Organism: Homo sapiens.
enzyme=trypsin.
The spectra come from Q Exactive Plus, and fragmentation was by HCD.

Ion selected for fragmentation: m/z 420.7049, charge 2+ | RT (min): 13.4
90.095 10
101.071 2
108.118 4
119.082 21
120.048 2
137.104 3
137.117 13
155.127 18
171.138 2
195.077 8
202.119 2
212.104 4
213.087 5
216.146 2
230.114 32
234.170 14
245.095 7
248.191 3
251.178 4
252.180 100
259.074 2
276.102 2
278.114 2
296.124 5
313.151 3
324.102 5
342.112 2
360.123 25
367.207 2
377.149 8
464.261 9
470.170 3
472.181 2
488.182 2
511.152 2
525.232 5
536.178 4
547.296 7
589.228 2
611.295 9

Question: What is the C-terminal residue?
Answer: It is lysine (K).

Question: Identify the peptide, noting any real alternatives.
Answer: TQM(ox)PDPK(+8)
Match probability: 0.99

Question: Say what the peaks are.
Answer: y1 155.13 | y2 252.18 | y3 367.21 | y4 464.26 | y5 611.30 | b2 230.11 | b3 377.15 | b5 589.23 | y1-18 137.12 | y2-18 234.17 | y5-64 547.30 | b2-18 212.10 | b2-17 213.09 | b3-64 313.15 | b3-17 360.12 | b5-64 525.23 | a2 202.12 | M(ox)P internal 245.10 | QM(ox) internal 276.10 | QM(ox)PD internal 488.18 | imm. Q 101.07

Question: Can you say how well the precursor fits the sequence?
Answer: The error is +1.7 ppm, given a calculated m/z of 420.7042.

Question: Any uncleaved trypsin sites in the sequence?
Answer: None were missed.